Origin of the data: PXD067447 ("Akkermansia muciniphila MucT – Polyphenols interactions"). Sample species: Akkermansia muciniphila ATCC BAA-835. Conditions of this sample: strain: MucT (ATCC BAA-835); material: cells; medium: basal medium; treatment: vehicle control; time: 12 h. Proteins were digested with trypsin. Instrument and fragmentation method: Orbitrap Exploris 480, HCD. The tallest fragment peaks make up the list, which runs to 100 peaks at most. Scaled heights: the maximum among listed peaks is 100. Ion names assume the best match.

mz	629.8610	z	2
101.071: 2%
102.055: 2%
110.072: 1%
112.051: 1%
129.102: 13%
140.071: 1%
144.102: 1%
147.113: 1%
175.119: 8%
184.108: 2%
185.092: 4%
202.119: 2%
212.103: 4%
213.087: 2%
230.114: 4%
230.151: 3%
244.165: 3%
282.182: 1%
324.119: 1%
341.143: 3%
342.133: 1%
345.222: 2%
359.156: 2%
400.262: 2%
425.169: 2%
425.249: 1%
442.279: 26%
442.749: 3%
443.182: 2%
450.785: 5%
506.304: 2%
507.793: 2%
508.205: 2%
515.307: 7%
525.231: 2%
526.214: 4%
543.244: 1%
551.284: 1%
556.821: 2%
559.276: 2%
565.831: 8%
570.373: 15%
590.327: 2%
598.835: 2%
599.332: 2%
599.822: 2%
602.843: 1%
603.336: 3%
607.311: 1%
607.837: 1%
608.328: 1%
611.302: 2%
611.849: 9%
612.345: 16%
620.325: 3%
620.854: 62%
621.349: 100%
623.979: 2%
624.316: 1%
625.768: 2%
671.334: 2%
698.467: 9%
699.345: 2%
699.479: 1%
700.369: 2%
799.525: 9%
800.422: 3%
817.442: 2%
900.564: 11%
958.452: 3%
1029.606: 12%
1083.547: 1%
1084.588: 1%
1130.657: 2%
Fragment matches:
mz,ion
175.12,y1
345.22,y3
442.28,y4
570.37,y5
698.47,y6
400.26,y7(2+)
900.56,y8
450.79,y8(2+)
1029.61,y9
515.31,y9(2+)
1130.66,y10
565.83,y10(2+)
230.11,b2
359.16,b3
817.44,b7
425.25,y4-NH3
506.30,y9-H2O(2+)
556.82,y10-H2O(2+)
212.10,b2-H2O
213.09,b2-NH3
341.14,b3-H2O
342.13,b3-NH3
443.18,b4-NH3
543.24,b5-H2O
671.33,b6-H2O
800.42,b7-NH3
101.07,a1
202.12,a2
620.85,precursor-H2O(2+)
621.35,precursor-NH3(2+)
230.15,int(TK)
102.06,Imm-E
Peptide: QTETTKKPGLR, 99%
Modified residues: none
Elemental formula: C53H95N17O18
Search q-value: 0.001
Cleavage: one end was not made by the enzyme
Residues whose order the peaks leave open: G9-L10